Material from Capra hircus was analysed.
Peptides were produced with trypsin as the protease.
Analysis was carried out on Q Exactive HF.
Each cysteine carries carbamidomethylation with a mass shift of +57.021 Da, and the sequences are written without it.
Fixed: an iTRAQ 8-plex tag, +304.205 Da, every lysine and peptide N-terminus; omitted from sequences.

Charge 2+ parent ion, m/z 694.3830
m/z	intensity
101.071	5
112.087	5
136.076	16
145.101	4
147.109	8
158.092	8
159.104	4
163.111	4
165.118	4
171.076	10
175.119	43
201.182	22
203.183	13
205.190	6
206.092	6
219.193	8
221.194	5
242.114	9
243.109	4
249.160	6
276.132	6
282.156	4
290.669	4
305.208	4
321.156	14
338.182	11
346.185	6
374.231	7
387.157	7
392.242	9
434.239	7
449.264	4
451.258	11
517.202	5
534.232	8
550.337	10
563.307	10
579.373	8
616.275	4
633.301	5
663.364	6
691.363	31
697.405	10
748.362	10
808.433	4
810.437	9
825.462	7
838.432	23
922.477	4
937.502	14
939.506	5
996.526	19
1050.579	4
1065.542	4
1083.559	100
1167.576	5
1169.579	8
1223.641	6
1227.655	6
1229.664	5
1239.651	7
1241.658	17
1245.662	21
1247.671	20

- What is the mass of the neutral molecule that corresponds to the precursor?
  1386.751 Da = 2 × (m/z − 1.00728).

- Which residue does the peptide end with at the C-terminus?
  R = arginine.

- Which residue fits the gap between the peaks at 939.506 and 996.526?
  The gap is 57.020, which matches glycine (G), residue mass 57.021.

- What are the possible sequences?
  SGNQFVLYR (prob. 99%)

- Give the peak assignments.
  y1 175.119
y2 338.182
y3 451.258
y4 550.337
y5 697.405
y6 825.462
y7 939.506
y8 996.526
b1 392.242
b2 449.264
b3 563.307
b4 691.363
b5 838.432
b6 937.502
b7 1050.579
y1-NH3 158.092
y2-NH3 321.156
y3-NH3 434.239
y6-NH3 808.433
y7-NH3 922.477
a5 810.437
Q immonium 101.071
R-NH3 immonium 112.087
Y immonium 136.076